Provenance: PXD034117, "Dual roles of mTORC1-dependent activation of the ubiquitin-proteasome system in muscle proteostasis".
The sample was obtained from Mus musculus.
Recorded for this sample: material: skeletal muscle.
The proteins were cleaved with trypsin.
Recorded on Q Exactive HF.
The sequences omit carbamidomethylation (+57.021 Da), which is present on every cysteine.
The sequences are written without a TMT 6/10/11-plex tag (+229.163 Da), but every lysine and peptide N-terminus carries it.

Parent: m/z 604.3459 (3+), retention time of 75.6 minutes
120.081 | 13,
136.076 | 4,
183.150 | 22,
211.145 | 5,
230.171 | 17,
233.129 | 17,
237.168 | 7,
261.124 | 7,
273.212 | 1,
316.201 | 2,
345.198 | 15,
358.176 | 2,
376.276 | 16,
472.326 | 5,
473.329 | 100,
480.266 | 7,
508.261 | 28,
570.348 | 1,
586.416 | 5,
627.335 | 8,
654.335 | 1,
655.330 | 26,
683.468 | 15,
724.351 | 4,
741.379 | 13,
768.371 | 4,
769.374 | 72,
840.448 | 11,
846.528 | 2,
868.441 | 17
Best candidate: DYFNVPYPLPK - 99%
Modified residues: only the fixed ones
Chemical formula: C83[13C]8H133N15[15N]2O21
Theoretical neutral mass: 1810.0071 Da
Intensity explained: 96%
Bond coverage: 10 of 10
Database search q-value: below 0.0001
Protein: Puromycin-sensitive aminopeptidase (Npepps, Q11011)
Precursor neutral mass: 1810.016 Da
Residues the ladder does not order: none
Fragment matches:
120.08  Imm-F
136.08  Imm-Y
183.15  internal PL-CO
211.15  internal PL
230.17  whole tag
233.13  internal PY-CO
237.17  y2²⁺
261.12  internal PY
345.20  b1
358.18  internal PYP
376.28  y1
473.33  y2
480.27  a2
508.26  b2
586.42  y3
627.34  a3
655.33  b3
683.47  y4
741.38  a4
769.37  b4
840.45  a5
846.53  y5
868.44  b5